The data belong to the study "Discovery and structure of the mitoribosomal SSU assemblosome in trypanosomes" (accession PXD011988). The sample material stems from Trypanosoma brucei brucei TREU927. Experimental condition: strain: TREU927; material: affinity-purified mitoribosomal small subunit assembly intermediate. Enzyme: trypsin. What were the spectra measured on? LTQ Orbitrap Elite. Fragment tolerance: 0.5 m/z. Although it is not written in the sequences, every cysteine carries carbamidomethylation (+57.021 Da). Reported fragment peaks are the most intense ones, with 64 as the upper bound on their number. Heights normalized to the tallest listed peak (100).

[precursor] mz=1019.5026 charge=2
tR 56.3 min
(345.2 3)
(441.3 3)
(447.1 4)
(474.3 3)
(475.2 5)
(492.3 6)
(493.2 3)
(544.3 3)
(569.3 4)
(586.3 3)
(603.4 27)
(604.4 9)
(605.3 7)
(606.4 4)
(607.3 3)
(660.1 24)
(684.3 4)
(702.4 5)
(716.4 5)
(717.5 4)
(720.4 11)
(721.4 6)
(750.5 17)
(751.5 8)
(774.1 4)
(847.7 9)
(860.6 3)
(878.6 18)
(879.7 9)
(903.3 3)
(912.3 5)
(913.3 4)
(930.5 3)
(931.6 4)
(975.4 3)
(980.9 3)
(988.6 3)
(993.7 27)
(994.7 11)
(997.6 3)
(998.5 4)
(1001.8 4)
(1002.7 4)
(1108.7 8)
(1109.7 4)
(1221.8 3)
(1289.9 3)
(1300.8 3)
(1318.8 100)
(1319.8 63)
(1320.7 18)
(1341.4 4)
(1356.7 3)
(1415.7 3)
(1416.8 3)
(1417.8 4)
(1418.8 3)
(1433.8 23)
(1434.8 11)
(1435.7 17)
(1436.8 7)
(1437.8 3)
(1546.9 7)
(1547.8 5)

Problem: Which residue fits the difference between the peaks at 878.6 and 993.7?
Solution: The peaks are 115.1 apart, matching aspartate (D) with residue mass 115.0.

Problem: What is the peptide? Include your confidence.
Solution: TNEFIDPIDDKFPMSIR
Probability: 99%

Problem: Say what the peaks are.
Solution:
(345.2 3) b3
(441.3 3) ?
(447.1 4) ?
(474.3 3) b4-18
(475.2 5) b4-17
(492.3 6) b4
(493.2 3) b4 iso1
(544.3 3) ?
(569.3 4) ?
(586.3 3) y5-17
(603.4 27) y5
(604.4 9) y5 iso1
(605.3 7) ?
(606.4 4) ?
(607.3 3) ?
(660.1 24) y11^2
(684.3 4) ?
(702.4 5) b6-18
(716.4 5) ?
(717.5 4) ?
(720.4 11) b6
(721.4 6) b6 iso1
(750.5 17) y6
(751.5 8) y6 iso1
(774.1 4) y13^2
(847.7 9) y14^2
(860.6 3) y7-18
(878.6 18) y7
(879.7 9) y7 iso1
(903.3 3) ?
(912.3 5) ?
(913.3 4) ?
(930.5 3) b8
(931.6 4) ?
(975.4 3) ?
(980.9 3) ?
(988.6 3) ?
(993.7 27) y8
(994.7 11) y8 iso1
(997.6 3) ?
(998.5 4) ?
(1001.8 4) ?
(1002.7 4) ?
(1108.7 8) y9
(1109.7 4) y9 iso1
(1221.8 3) y10
(1289.9 3) ?
(1300.8 3) y11-18
(1318.8 100) y11
(1319.8 63) y11 iso1
(1320.7 18) ?
(1341.4 4) ?
(1356.7 3) ?
(1415.7 3) y12-18
(1416.8 3) y12-17
(1417.8 4) b12-18
(1418.8 3) ?
(1433.8 23) y12
(1434.8 11) y12 iso1
(1435.7 17) b12
(1436.8 7) b12 iso1
(1437.8 3) ?
(1546.9 7) y13
(1547.8 5) y13 iso1

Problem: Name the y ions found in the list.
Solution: y5, y6, y7, y8, y9, y10, y11, y12, y13 and y14.

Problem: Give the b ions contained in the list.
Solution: b3, b4, b6, b8 and b12.

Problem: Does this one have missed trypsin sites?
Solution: The sequence shows 1: after K11.

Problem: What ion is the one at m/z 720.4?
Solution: What appears at m/z 720.4 is b6, namely the first 6 residues (TNEFID), charge 1+.